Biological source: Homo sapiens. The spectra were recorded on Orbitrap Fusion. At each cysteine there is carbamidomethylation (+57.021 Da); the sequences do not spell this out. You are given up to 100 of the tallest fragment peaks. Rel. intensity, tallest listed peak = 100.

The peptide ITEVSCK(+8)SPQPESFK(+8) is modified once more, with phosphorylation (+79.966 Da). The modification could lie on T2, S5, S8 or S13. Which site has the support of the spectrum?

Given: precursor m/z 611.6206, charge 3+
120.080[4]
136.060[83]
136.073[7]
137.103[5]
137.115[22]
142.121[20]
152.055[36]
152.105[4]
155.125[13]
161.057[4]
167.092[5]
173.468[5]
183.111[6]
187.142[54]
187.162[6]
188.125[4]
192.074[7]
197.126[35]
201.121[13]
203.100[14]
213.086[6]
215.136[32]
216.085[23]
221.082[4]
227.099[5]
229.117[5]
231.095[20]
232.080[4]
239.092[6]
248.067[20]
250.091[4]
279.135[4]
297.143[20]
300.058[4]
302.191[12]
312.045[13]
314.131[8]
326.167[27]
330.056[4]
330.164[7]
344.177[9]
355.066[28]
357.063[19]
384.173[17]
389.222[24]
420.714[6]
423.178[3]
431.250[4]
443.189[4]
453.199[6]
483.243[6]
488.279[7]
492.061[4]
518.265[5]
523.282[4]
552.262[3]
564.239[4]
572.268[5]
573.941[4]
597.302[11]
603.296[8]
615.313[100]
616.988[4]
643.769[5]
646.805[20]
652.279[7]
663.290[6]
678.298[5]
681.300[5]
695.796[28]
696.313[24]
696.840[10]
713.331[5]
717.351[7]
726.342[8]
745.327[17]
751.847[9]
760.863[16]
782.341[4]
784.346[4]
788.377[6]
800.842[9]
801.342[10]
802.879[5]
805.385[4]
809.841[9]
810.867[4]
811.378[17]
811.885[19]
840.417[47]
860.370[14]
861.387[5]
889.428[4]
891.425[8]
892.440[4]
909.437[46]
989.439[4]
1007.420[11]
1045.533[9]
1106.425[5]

Modification at S8 explains y9++ at 572.268, y10++ at 652.279 and y8 at 1007.420; modification at S5 does not. Putting the modification on S8 matches y3 at 389.222, y5 at 615.313 and y7 at 840.417; putting it on S13 does not. The site that agrees with b2 at 215.136, y11++ at 695.796 and y12++ at 745.327 is S8 and not T2. The modification is on S8: ITEVSCK(+8)S(ph)PQPESFK(+8).

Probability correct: 99%
Annotation:
120.080  immonium F
137.115  y1-H2O
155.125  y1
187.142  a2
197.126  b2-H2O
201.121  int(EV-CO)
203.100  int(TE-CO)
213.086  int(TE-H2O)
215.136  b2
227.099  int(PE)
229.117  int(EV)
231.095  int(TE)
248.067  int(SC)
297.143  int(CK(+8))
302.191  y2
314.131  int(PES)
326.167  b3-H2O
330.164  int(TEV)
344.177  b3
384.173  int(SCK(+8))
389.222  y3
420.714  y7++
483.243  int(VSCK(+8))
518.265  y4
523.282  y9-H3PO4++
572.268  y9++
597.302  y5-H2O
603.296  y10-H3PO4++
615.313  y5
643.769  y10-NH3++
646.805  y11-H3PO4++
652.279  y10++
695.796  y11++
726.342  y6-NH3
745.327  y12++
760.863  y13-H3PO4++
800.842  y13-H2O++
801.342  y13-NH3++
809.841  y13++
811.378  y14-H3PO4++
811.885  y14-H3PO4++ isotope
840.417  y7
860.370  y14++
909.437  y8-H3PO4
1007.420  y8